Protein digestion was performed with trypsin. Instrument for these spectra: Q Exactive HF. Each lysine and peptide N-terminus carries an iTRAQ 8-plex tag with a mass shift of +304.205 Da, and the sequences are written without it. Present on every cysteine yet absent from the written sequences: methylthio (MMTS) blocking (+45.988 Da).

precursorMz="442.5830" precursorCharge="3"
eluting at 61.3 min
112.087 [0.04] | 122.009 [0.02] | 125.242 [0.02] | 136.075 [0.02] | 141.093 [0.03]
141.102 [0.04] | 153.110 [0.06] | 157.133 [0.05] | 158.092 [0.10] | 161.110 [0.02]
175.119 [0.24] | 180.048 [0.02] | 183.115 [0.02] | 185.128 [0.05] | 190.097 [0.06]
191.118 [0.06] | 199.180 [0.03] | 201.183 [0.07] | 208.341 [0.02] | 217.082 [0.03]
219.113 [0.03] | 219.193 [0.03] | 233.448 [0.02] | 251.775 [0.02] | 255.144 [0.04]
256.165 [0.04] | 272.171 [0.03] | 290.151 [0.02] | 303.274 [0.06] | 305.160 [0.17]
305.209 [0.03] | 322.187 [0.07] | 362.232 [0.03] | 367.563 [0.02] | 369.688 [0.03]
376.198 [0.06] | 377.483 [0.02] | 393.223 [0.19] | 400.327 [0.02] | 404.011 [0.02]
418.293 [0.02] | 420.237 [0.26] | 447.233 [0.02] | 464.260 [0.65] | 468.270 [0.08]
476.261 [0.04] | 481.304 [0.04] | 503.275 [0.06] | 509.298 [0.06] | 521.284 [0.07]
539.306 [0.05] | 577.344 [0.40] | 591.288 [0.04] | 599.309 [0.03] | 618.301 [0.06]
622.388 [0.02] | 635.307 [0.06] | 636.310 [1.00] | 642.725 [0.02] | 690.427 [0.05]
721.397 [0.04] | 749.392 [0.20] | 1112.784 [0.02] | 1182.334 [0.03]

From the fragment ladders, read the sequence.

From precursor m/z 442.5830 and charge 3+, the neutral mass comes to 1324.727 Da.

y series, read from the C-terminus, beginning at water plus a proton (19.018):
y1 175.119: +156.101 = R
y2 322.187: +147.068 = F
y3 393.223: +71.036 = A
y4 464.260: +71.037 = A
y5 577.344: +113.084 = L/I
y6 690.427: +113.083 = L/I
Remaining mass between the last y ion and MH+: 635.31 = a stretch of undetermined residues

b fragments, read from the N-terminus, starting with one proton (1.007):
b1 420.237: +419.230 = D with the terminal +304.21
b2 521.284: +101.047 = T
b3 636.310: +115.026 = D
b4 749.392: +113.082 = L/I

Peptide matched to the spectrum: DTDILAAFR, computed mass 1324.729 Da. These steps cannot tell L from I.

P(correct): 0.98
Interpreted peaks:
- 636.310: b3
- 464.260: y4
- 577.344: y5
- 420.237: b1
- 175.119: y1
- 749.392: b4
- 393.223: y3
- 305.160: y2-17
- 158.092: y1-17
- 521.284: b2
- 322.187: y2
- 503.275: b2-18
- 618.301: b3-18
- 376.198: y3-17
- 191.118: int. AF-28
- 157.133: int. LA-28
- 690.427: y6
- 185.128: int. LA
- 721.397: a4
- 256.165: int. LAA
- 112.087: immonium R-17
- 305.209: whole tag
- 217.082: int. TD
- 219.113: int. AF
- 447.233: y4-17
- 290.151: int. AAF